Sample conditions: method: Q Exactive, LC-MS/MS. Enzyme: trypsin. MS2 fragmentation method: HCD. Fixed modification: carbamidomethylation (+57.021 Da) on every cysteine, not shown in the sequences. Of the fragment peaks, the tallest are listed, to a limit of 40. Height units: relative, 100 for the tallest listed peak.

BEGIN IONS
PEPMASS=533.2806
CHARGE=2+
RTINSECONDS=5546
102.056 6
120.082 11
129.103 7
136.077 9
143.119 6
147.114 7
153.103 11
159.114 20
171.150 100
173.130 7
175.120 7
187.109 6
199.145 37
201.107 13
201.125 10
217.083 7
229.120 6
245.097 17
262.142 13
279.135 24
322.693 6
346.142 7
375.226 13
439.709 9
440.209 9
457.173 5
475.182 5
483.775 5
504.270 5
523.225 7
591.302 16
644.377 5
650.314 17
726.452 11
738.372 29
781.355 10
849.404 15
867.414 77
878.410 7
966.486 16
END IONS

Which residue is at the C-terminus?
Lysine, written K.

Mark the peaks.
147.114 = y1, 262.142 = y2, 375.226 = y3, 504.270 = y4, 591.302 = y5, 738.372 = y6, 867.414 = y7, 966.486 = y8, 199.145 = b2, 129.103 = y1-H2O, 849.404 = y7-H2O, 171.150 = a2, 201.125 = internal VE-CO, 217.083 = internal SE, 229.120 = internal VE, 102.056 = immonium E, 120.082 = immonium F

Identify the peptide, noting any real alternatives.
VVEFSELDK
P(correct): 99%

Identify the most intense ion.
Identity of m/z 171.150: a2 - the first 2 residues (VV), charge 1+, minus CO.

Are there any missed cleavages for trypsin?
There are none.

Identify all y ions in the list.
y1, y2, y3, y4, y5, y6, y7 and y8.